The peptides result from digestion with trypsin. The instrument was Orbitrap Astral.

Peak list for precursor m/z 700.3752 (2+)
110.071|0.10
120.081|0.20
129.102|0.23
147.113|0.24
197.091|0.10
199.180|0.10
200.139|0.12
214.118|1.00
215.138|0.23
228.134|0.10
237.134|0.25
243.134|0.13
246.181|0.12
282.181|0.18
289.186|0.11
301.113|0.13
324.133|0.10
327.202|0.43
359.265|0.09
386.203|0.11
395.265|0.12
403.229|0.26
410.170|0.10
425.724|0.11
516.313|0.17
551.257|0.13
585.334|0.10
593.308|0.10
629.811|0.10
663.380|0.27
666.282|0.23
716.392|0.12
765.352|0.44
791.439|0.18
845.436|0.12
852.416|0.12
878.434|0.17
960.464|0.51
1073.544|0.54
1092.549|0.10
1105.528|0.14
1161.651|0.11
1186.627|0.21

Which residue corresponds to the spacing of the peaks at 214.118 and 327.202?
A gap of 113.084 fits leucine or isoleucine (L/I), residue mass 113.084.

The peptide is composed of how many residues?
It contains 12 residues.

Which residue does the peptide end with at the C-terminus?
Lysine (K)

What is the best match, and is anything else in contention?
VNLLDENNELVK (confidence 99%)

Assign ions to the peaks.
- 129.102: y1-H2O
- 147.113: y1
- 197.091: b2-NH3
- 200.139: internal NL-CO
- 214.118: b2
- 215.138: internal EL-CO
- 228.134: internal NL
- 243.134: internal EL
- 246.181: y2
- 327.202: b3
- 359.265: y3
- 716.392: y6
- 845.436: y7
- 960.464: y8
- 1073.544: y9
- 1186.627: y10

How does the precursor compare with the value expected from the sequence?
Compared with the calculated m/z (700.3750), the error amounts to +0.3 ppm.

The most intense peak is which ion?
m/z 214.118 is labelled b2, which refers to the first 2 residues (VN), charge 1+.

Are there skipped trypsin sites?
None present.

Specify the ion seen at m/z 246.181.
That peak, m/z 246.181, is y2: the last 2 residues (VK), charge 1+.